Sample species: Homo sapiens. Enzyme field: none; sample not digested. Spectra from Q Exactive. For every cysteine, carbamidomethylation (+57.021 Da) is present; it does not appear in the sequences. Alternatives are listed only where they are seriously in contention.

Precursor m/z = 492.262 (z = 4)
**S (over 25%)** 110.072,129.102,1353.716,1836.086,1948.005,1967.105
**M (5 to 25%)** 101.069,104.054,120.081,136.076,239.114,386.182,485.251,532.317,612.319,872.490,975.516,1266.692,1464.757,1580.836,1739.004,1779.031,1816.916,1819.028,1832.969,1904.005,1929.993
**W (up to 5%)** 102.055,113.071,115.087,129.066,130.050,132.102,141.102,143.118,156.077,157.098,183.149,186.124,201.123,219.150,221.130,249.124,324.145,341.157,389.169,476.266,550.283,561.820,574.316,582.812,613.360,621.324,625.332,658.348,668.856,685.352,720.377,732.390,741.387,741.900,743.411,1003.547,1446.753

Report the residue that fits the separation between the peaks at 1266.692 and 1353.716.
Taking the difference yields 87.024, in agreement with serine (S), residue mass 87.032.

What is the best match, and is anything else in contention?
* HTFVQSGSHLAAREKANL | 0.99

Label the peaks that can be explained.
101.069: imm(Q), 102.055: imm(E), 110.072: imm(H), 120.081: imm(F), 132.102: y1, 239.114: b2, 386.182: b3, 485.251: b4, 561.820: y10^2, 574.316: y5, 612.319: b17^3, 625.332: y12-NH3^2, 668.856: y13-NH3^2, 732.390: y14-H2O^2, 741.387: y14^2, 872.490: y8, 1266.692: y12, 1353.716: y13, 1464.757: y14-NH3, 1580.836: y15, 1816.916: b17-H2O

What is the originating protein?
Catalase (CAT, P04040), residues 510 to 527.